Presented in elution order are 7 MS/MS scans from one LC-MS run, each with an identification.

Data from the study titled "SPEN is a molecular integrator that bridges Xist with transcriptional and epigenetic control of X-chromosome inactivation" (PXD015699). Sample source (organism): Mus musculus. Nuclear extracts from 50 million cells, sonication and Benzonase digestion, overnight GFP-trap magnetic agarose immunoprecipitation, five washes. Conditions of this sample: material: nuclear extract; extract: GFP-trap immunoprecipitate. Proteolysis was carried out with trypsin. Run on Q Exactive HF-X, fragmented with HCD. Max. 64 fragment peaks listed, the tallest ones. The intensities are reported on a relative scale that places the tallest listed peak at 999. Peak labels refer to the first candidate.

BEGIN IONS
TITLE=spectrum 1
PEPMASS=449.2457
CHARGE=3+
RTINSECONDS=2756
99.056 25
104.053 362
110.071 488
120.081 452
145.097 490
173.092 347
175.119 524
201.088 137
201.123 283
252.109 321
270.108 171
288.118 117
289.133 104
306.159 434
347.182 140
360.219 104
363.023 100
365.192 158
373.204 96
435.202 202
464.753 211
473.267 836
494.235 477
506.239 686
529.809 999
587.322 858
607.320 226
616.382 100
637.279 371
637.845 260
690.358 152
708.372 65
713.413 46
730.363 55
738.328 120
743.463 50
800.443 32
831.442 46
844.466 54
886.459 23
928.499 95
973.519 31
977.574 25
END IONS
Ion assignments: 175.119 -> y1+, 360.219 -> y5++, 473.267 -> y7++, 529.809 -> y8++, 587.322 -> y9++, 637.845 -> y10++, 173.092 -> b2+, 288.118 -> b3+, 831.442 -> y6-NH3+, 928.499 -> y7-NH3+, 464.753 -> y7-NH3++, 270.108 -> b3-H2O+, 145.097 -> a2+, 120.081 -> Imm-F
Sequence: ATDLPERFQLR
Assignment confidence: firm
Probable co-eluting peptide: HNLELTMAEMR/3 at m/z 448.88, with 252.109 -> b2+, 306.159 -> y2+, 365.192 -> b3+, 435.202 -> y3+, 494.235 -> b4+, 506.239 -> y4+, 607.320 -> b5+, 637.279 -> y5+, 708.372 -> b6+, 738.328 -> y6+

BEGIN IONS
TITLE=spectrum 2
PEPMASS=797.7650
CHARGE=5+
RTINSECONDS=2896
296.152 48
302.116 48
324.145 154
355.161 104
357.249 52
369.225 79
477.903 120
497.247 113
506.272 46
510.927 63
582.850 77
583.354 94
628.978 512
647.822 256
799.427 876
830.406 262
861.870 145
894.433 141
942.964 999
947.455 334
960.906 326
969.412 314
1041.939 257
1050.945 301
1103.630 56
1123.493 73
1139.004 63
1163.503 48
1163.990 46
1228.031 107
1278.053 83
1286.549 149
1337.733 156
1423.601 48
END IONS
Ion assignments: 506.272 -> y4+, 647.822 -> y11++, 477.903 -> y12+++, 510.927 -> y13+++, 830.406 -> y14++, 894.433 -> y15++, 942.964 -> y16++, 628.978 -> y16+++, 302.116 -> b2+, 1123.493 -> b9+, 1286.549 -> b10+, 1423.601 -> b11+, 861.870 -> b14++, 969.412 -> b16++, 1050.945 -> b17++, 1163.503 -> b19++, 1228.031 -> b20++, 960.906 -> b16-NH3++, 1041.939 -> b17-H2O++, 355.161 -> internal-PQE
Sequence: [Acetyl]-MQSFREQSSYHGNQQSYPQEVHSSSRIEEFSPR
Assignment confidence: good

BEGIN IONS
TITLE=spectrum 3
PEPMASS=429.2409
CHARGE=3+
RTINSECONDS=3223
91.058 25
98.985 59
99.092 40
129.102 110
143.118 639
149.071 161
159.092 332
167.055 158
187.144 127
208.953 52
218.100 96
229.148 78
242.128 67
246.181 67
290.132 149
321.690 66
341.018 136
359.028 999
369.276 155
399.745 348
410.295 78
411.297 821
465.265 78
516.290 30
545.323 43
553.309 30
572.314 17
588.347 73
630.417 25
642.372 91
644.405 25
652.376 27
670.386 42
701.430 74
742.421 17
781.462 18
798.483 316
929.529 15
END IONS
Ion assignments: 246.181 -> y2+, 588.347 -> y5+, 701.430 -> y6+, 798.483 -> y7+, 399.745 -> y7++, 929.529 -> y8+, 465.265 -> y8++, 129.102 -> y1-H2O+, 781.462 -> y7-NH3+, 143.118 -> a2+, 553.309 -> internal-PLGRE, 652.376 -> internal-PLGREV, 159.092 -> Imm-W
Sequence: GLWMPLGREVK
Assignment confidence: firm

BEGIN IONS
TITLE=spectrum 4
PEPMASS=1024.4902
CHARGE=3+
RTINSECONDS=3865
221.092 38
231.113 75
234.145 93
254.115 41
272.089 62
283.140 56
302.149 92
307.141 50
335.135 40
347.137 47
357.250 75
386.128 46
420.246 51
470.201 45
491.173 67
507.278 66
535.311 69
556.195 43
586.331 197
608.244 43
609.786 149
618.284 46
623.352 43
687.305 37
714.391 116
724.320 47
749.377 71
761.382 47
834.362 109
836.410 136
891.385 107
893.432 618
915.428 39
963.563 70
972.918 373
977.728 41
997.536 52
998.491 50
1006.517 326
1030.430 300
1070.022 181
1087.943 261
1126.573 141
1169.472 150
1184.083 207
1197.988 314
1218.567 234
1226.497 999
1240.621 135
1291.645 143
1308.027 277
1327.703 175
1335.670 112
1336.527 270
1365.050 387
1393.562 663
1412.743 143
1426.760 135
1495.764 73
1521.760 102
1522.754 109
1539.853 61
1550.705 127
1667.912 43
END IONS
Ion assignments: 234.145 -> y2+, 420.246 -> y4+, 507.278 -> y5+, 749.377 -> y7+, 836.410 -> y8+, 893.432 -> y9+, 1006.517 -> y10+, 1521.760 -> y15+, 761.382 -> y15++, 1070.022 -> y21++, 1126.573 -> y22++, 1184.083 -> y23++, 1240.621 -> y24++, 491.173 -> b5+, 1550.705 -> b15+, 272.089 -> b3-H2O+, 386.128 -> b4-H2O+, 1522.754 -> y15+ iso1
Sequence: DSSNSTLDLSGSRETPSSMLLGSNQSSVSK
Assignment confidence: good

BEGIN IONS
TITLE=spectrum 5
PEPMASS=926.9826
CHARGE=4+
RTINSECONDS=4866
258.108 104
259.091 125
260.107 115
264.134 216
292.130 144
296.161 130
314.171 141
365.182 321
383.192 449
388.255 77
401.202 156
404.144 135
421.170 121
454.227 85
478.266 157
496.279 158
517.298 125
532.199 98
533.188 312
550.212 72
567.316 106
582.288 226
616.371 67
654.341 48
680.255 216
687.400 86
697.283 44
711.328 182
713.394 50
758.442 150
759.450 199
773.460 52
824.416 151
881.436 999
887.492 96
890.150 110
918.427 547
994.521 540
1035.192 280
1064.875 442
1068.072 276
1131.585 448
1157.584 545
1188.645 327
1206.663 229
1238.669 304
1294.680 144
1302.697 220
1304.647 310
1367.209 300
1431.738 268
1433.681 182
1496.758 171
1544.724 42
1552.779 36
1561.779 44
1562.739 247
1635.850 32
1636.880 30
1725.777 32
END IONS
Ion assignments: 388.255 -> y3+, 517.298 -> y4+, 616.371 -> y5+, 687.400 -> y6+, 758.442 -> y7+, 887.492 -> y8+, 654.341 -> y11++, 1131.585 -> y19++, 1238.669 -> y21++, 1302.697 -> y22++, 1367.209 -> y23++, 1496.758 -> y25++, 314.171 -> b3+, 401.202 -> b4+, 713.394 -> b7+, 296.161 -> b3-H2O+, 383.192 -> b4-H2O+, 496.279 -> b5-H2O+, 567.316 -> b6-H2O+
Sequence: EALSLAQMQEQTLQLEQQSKLKEYEAAVEQLK
Assignment confidence: good
Probable co-eluting peptide: QYEEFYIGLEGSFGSK/2 at m/z 927.43, with 292.130 -> b2+, 421.170 -> b3+, 550.212 -> b4+, 582.288 -> y6+, 697.283 -> b5+, 711.328 -> y7+, 824.416 -> y8+, 881.436 -> y9+, 994.521 -> y10+, 1157.584 -> y11+, 1304.647 -> y12+, 1562.739 -> y14+

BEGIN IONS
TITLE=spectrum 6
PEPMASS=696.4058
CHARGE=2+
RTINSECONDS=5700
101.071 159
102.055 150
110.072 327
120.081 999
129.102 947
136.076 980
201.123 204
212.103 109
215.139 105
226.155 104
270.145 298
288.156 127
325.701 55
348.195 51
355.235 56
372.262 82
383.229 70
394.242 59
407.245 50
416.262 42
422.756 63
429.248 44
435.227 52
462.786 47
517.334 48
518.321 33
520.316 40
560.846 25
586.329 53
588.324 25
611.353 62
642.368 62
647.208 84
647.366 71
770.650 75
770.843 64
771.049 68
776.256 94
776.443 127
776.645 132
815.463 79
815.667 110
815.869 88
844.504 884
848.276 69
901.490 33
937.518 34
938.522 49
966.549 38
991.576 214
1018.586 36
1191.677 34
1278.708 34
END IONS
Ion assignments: 416.262 -> y3+, 844.504 -> y7+, 422.756 -> y7++, 991.576 -> y8+, 201.123 -> b2+, 288.156 -> b3+, 270.145 -> b3-H2O+, 383.229 -> b4-H2O+, 348.195 -> internal-SLF, 355.235 -> internal-LLQ, 429.248 -> internal-PFAL, 435.227 -> internal-SSLF, 101.071 -> Imm-Q, 120.081 -> Imm-F
Sequence: LSSLFPFALLQR
Assignment confidence: firm

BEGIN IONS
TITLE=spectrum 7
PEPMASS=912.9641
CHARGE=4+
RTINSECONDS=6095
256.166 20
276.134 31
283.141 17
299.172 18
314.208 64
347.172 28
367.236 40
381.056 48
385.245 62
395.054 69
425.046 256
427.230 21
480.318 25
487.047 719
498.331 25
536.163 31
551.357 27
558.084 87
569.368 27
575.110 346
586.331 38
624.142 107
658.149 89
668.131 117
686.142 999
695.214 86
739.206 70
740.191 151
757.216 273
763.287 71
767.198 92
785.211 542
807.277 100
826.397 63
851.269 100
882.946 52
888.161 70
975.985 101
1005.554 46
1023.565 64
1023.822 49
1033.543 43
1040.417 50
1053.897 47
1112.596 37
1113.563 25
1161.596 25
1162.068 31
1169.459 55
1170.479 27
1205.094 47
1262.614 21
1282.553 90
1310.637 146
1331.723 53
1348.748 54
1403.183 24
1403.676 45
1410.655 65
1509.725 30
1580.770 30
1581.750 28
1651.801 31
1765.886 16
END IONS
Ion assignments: 1282.553 -> y10+, 1410.655 -> y11+, 1509.725 -> y12+, 1580.770 -> y13+, 1651.801 -> y14+, 826.397 -> y14++, 882.946 -> y15++, 975.985 -> y16++, 1205.094 -> y20++, 1310.637 -> y22++, 1403.183 -> y24++, 314.208 -> b3+, 385.245 -> b4+, 498.331 -> b5+, 569.368 -> b6+, 367.236 -> b4-H2O+, 480.318 -> b5-H2O+, 551.357 -> b6-H2O+, 1403.676 -> y24++ iso1
Sequence: SILALAFQANPNSEEIWLAAVKLESENNEYER
Assignment confidence: firm